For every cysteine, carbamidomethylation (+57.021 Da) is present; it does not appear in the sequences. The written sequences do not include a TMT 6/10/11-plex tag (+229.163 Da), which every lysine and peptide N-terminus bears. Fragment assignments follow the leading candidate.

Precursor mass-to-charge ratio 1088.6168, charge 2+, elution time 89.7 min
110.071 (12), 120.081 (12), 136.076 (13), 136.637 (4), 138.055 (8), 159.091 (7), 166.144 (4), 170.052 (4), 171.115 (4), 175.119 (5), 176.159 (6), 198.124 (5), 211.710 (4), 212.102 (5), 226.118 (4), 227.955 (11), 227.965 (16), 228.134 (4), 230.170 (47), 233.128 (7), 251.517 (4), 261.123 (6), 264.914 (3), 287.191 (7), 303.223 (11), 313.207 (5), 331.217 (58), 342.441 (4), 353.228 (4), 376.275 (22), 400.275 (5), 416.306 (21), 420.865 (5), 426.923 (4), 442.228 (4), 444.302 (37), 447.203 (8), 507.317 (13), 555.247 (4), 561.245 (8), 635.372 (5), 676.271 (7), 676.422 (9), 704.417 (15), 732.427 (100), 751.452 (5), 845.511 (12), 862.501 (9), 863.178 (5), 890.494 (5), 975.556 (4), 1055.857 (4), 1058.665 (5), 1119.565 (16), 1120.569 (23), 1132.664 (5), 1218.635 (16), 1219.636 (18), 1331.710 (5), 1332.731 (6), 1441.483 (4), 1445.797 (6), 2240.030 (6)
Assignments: 376.275: y(1) +K, 507.317: y(2) +M, 635.372: y(3) +Q, 732.427: y(4) +P, 845.511: y(5) +I, 331.217: b(1) +T, 444.302: b(2) +L, 704.417: b(4) +PY, 890.494: b(5) +W, 1119.565: b(7) +ND, 1218.635: b(8) +V, 1331.710: b(9) +I, 303.223: a(1), 416.306: a(2), 676.422: a(4), 862.501: a(5), 198.124: int(PQ-CO), 226.118: int(PQ), 233.128: int(PY-CO), 261.123: int(PY), 442.228: int(NDVI), 447.203: int(PYW), 561.245: int(PYWN), 676.271: int(PYWND), 136.076: immonium Y, 159.091: immonium W, 230.170: cleaved tag, 1120.569: b(7) iso1, 1219.636: b(8) iso1
Assignment: TLPYWNDVIIPQMK - 0.99
Modified residues: only the fixed ones | Elemental formula: C97[13C]8H164N20[15N]2O25S | Calculated monoisotopic mass: 2175.2168 Da | Mass error: +1.0 ppm | Cleavages seen: 11 of 13 | Precursor neutral mass: 2175.219 Da | Order not fixed by the main ion series: P3-Y4, N6-D7

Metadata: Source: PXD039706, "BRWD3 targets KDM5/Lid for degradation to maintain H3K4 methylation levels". The sample derives from Drosophila melanogaster. Recorded for this sample: material: embryos; time: 18-24 h after egg laying; extract: anti-HA immunoprecipitation; mixed conditions: BRWD3-HA IP and Oregon-R control IP, 3 replicates each. Proteolysis was carried out with trypsin. Tandem mass spectra were obtained on Orbitrap Fusion by means of HCD fragmentation.